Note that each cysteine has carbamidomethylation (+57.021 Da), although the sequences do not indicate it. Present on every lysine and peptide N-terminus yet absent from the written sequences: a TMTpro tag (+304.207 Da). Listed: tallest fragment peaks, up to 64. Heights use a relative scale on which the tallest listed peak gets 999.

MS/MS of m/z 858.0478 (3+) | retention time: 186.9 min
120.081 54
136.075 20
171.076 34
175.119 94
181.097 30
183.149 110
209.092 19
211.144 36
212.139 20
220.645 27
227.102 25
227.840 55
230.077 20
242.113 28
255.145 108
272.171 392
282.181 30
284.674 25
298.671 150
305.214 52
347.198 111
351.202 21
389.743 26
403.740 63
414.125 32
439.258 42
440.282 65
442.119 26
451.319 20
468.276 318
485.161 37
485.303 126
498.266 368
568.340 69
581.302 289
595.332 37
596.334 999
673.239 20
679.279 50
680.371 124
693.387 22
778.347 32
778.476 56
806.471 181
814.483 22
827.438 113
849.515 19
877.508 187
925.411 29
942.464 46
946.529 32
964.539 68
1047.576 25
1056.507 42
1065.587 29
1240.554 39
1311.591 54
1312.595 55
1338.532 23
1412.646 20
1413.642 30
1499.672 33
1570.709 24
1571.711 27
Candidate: YQPLASTAS(ph)DNDFVT(ph)PEPR
Reliability: high
Runners-up: -
PTMs: phosphorylation on S9 and phosphorylation on T15; Molecular formula: C100[13C]7H165N25[15N]2O42P2; Precursor error: -1.6 ppm; Matched intensity: 77%; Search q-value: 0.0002; Species: Homo sapiens; Measured neutral mass: 2571.122 Da
Fragment matches: 120.081 = imm(F), 136.075 = imm(Y), 175.119 = y1, 183.149 = internal PL-CO, 209.092 = internal PE-H2O, 211.144 = internal PL, 227.102 = internal PE, 230.077 = internal DN, 255.145 = y2-NH3, 272.171 = y2, 282.181 = internal PLA, 305.214 = whole tag, 440.282 = a1, 468.276 = b1, 498.266 = y4, 568.340 = a2, 581.302 = y5-H3PO4, 596.334 = b2, 679.279 = y5, 680.371 = y6-H3PO4, 693.387 = b3, 778.347 = y6, 778.476 = a4, 806.471 = b4, 827.438 = y7-H3PO4, 849.515 = a5, 877.508 = b5, 925.411 = y7, 942.464 = y8-H3PO4, 946.529 = b6-H2O, 964.539 = b6, 1047.576 = b7-H2O, 1056.507 = y9-H3PO4, 1065.587 = b7, 1338.532 = y11-H3PO4

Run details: Sample organism: Homo sapiens. Proteolytic enzyme: trypsin. Fragmentation used: HCD.